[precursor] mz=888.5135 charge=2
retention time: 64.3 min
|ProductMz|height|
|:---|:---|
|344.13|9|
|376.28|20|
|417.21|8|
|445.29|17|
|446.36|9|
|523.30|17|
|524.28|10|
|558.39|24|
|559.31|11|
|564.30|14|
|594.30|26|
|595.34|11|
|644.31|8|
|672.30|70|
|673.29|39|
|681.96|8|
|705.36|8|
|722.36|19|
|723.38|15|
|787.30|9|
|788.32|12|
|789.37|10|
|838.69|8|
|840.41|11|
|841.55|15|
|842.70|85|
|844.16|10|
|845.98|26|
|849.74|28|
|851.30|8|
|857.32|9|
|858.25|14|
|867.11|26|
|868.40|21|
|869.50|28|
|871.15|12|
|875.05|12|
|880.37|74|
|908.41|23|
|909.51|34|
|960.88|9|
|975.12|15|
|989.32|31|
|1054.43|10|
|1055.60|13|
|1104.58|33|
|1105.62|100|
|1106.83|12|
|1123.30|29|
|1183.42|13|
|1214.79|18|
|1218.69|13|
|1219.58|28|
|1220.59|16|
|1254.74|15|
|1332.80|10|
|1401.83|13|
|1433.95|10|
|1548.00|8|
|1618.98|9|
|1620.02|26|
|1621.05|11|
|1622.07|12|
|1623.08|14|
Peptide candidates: {"[TMT6plex]-NTLNPVWQAFK[TMT6plex]": "99%"}
Formula: C78[13C]8H132N18[15N]2O20; Calculated monoisotopic mass: 1775.0136 Da; Precursor mass error: -0.6 ppm; Share of listed intensity explained: 37%; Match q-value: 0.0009; From protein: Copine-8 (CPNE8, Q86YQ8); Position in protein: 204-214; Taxon: Homo sapiens; Observed mass: 1775.012 Da; Order taken from the database: P5-V6
Peak labels:
m/z 344.13: b1
m/z 376.28: y1
m/z 417.21: a2
m/z 445.29: b2
m/z 523.30: y2
m/z 558.39: b3
m/z 559.31: b3+i
m/z 594.30: y3
m/z 595.34: y3+i
m/z 644.31: a4
m/z 672.30: b4
m/z 673.29: b4+i
m/z 705.36: y4-NH3
m/z 722.36: y4
m/z 840.41: a6
m/z 851.30: b6-NH3
m/z 868.40: b6
m/z 880.37: prec-NH3^2
m/z 908.41: y5
m/z 1054.43: b7
m/z 1104.58: y7
m/z 1218.69: y8

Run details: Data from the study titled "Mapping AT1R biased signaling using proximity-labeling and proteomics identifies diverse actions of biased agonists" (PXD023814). The sample was taken from Homo sapiens. Recorded for this sample: material: cells (streptavidin-enriched proximity-labeled proteins); genotype: doxycycline-inducible AT1R-APEX overexpression; extract: biotin-streptavidin enrichment; method: TMT multiplexed labeling, Orbitrap. Protease used: trypsin. Dissociation method: CID. Fragments were measured at unit resolution, so match them within 0.5 m/z.